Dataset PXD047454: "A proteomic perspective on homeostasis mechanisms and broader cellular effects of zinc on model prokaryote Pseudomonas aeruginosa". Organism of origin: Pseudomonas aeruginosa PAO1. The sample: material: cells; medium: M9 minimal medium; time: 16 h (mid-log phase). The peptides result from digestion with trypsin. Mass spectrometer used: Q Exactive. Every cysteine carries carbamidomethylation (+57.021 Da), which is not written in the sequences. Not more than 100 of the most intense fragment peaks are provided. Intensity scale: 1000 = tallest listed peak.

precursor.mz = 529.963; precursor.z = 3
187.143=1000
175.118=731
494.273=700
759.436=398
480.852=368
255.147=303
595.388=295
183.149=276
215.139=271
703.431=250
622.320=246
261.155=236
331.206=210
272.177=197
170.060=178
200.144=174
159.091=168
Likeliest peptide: TLLPIGLEEQYGVR, fairly confident
Modified residues: none
Molecular formula: C72H118N18O22
Monoisotopic mass: 1586.8668 Da
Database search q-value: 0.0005
Taxon: Pseudomonas aeruginosa
Precursor neutral mass: 1586.867 Da
Ions assigned: y1 +R = 175.118, y3 +GV = 331.206, y4 +Y = 494.273, y5 +Q = 622.320, b2 +TL = 215.139, b6 = 595.388, a2 = 187.143